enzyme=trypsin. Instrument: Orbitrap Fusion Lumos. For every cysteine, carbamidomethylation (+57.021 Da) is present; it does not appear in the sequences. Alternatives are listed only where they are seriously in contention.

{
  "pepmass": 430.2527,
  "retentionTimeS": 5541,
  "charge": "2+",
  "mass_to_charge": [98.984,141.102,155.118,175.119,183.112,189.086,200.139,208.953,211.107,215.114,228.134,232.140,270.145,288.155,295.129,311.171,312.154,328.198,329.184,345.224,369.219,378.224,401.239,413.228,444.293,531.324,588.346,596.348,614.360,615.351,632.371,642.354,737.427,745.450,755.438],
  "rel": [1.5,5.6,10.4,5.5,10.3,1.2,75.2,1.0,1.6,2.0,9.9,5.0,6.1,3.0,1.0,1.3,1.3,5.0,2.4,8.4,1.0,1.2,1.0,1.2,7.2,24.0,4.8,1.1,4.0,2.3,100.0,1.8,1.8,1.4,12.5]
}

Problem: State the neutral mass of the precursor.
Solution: A neutral mass of 858.491 Da follows from (m/z − 1.00728) × 2.

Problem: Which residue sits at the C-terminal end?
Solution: Arginine, i.e. R.

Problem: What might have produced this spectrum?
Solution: NITSVLGR 99%

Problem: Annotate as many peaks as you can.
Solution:
y1: 175.12
y2: 232.14
y3: 345.22
y4: 444.29
y5: 531.32
y6: 632.37
y7: 745.45
b2: 228.13
b3: 329.18
y2-NH3: 215.11
y3-NH3: 328.20
y6-H2O: 614.36
y6-NH3: 615.35
b2-NH3: 211.11
b3-H2O: 311.17
b3-NH3: 312.15
a2: 200.14
int(TS): 189.09
int(TSV-H2O): 270.15
int(TSV): 288.16
int(ITSV): 401.24

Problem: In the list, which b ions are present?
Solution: b2 and b3.

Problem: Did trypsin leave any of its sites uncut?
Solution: Zero.

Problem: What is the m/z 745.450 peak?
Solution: That's y7 at m/z 745.450, in other words the last 7 residues (ITSVLGR), charge 1+.

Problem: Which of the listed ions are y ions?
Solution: y1, y2, y3, y4, y5, y6 and y7.